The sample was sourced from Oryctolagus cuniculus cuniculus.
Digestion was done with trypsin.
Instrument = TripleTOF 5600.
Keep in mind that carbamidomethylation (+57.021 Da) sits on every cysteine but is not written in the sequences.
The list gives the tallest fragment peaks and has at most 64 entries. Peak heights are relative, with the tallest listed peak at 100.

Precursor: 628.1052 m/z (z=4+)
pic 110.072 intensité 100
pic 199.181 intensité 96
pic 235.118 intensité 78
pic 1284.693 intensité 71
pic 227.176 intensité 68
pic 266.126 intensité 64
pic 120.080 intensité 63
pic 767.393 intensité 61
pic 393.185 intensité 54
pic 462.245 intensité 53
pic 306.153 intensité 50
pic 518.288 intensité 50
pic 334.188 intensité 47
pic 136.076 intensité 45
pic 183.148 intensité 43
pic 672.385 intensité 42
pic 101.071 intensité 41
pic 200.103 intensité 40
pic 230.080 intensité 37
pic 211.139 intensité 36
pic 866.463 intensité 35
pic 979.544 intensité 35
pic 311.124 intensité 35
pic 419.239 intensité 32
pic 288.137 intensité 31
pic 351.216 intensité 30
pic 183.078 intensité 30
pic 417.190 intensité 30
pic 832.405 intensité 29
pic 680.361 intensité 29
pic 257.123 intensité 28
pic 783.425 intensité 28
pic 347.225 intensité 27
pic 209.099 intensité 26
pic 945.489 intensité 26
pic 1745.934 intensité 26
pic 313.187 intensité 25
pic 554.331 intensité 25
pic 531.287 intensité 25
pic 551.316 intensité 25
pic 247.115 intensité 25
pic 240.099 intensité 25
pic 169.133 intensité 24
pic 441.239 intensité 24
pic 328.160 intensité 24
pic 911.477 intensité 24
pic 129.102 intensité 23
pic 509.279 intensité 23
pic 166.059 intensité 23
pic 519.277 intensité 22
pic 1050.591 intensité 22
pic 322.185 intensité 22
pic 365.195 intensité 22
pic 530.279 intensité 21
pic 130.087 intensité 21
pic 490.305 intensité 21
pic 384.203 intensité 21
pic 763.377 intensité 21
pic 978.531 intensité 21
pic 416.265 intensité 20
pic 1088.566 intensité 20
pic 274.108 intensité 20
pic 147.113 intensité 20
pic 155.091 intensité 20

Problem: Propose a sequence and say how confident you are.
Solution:
1) LLAQQPLPVHQPHALVSEGFTVK (0.99)

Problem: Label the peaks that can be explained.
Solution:
y1: 147.113
y3: 347.225
y5: 551.316
y6: 680.361
y7: 767.393
y7++: 384.203
y8: 866.463
y9: 979.544
y10: 1050.591
y12: 1284.693
y16: 1745.934
y18++: 978.531
b2: 227.176
b5: 554.331
y1-H2O: 129.102
y1-NH3: 130.087
a2: 199.181
internal-PHA: 306.153
internal-LAQ: 313.187
internal-HAL: 322.185
internal-AQQ: 328.160
internal-PVH: 334.188
internal-VHQ: 365.195
internal-PHAL: 419.239
internal-PVHQ: 462.245
internal-PLPVHQ: 672.385
Imm-Q: 101.071
Imm-H: 110.072
Imm-F: 120.080

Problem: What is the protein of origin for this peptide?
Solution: Parkin coregulated (PACRG, G1T540), residues 23 to 45; number of other genes with the same peptide: 1.

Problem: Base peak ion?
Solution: m/z 110.072 represents Imm-H, namely the immonium ion of histidine.

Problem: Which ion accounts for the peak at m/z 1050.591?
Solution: The m/z 1050.591 peak is y10, meaning the last 10 residues (ALVSEGFTVK), charge 1+.